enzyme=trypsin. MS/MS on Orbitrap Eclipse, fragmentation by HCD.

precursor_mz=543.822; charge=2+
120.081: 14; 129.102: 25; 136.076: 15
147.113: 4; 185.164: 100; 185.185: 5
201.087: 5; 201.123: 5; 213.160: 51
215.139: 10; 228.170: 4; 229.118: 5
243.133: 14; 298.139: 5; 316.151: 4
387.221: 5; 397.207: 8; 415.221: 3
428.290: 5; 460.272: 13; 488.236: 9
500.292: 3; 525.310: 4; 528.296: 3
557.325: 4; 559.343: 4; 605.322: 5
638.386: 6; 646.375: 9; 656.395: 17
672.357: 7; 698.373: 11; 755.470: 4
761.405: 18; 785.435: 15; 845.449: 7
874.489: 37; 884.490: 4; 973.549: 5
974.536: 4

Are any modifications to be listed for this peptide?
None to report.

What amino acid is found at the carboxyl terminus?
Alanine, i.e. A.

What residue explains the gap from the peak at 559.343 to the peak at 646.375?
Between the peaks lies a gap of 87.032, matching serine (S), for which the residue mass is 87.032.

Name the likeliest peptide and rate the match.
IVLDSVKLEA, probability 99%

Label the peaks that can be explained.
185.16 (a2), 201.09 (y2-H2O), 201.12 (int. LD-CO), 213.16 (b2), 215.14 (int. LE-CO), 228.17 (int. VK), 229.12 (int. LD), 243.13 (int. LE), 298.14 (int. LDS-H2O), 316.15 (int. LDS), 415.22 (int. VLDS), 460.27 (y4), 528.30 (b5), 559.34 (y5), 646.38 (y6), 755.47 (b7), 761.41 (y7), 874.49 (y8), 973.55 (y9)

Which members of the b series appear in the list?
b2, b5 and b7.

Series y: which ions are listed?
y4, y5, y6, y7, y8 and y9.

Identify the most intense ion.
The ion observed at m/z 185.164 is a2. It represents the first 2 residues (IV), charge 1+, minus CO.

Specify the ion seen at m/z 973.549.
The signal at m/z 973.549 corresponds to y9, namely the last 9 residues (VLDSVKLEA), charge 1+.